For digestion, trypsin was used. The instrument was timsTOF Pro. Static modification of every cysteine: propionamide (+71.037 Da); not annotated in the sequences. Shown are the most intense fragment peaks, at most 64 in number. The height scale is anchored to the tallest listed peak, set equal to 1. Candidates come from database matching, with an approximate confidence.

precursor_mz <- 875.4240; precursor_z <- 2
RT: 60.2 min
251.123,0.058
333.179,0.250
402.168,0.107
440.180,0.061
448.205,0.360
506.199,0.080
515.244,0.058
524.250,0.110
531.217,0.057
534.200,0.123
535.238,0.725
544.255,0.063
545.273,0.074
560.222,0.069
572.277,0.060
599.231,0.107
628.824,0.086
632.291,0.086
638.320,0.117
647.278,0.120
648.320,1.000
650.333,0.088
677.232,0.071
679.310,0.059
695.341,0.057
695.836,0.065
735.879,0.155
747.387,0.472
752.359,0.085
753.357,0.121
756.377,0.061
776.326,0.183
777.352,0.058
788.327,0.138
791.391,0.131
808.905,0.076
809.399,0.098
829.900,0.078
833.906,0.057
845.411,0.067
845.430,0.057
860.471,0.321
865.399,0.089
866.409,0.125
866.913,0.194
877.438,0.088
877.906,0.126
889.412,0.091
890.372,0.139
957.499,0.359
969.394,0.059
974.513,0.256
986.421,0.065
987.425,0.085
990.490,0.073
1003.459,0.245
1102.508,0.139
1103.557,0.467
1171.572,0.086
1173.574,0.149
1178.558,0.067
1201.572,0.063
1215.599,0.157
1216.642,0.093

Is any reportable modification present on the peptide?
Reportable modification: yes; deamidation on N13.

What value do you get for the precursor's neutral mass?
1748.833 Da, which is the difference m/z − 1.00728 multiplied by 2.

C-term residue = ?
K = lysine.

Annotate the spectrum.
[(648.320, "y6"), (535.238, "y5"), (747.387, "y7"), (1103.557, "y10"), (448.205, "y4"), (957.499, "y9-NH3"), (860.471, "y8"), (974.513, "y9"), (333.179, "y3"), (1003.459, "b9"), (866.913, "parent-NH3^2"), (776.326, "b7"), (1215.599, "b11"), (890.372, "b8"), (1102.508, "b10"), (866.409, "parent-H2O^2"), (534.200, "b5"), (647.278, "b6"), (1216.642, "y11"), (506.199, "a5"), (695.836, "y12^2"), (986.421, "b9-NH3")]

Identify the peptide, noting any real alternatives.
1) SGTNCLENLVISN[+0.9840]GEK - 0.98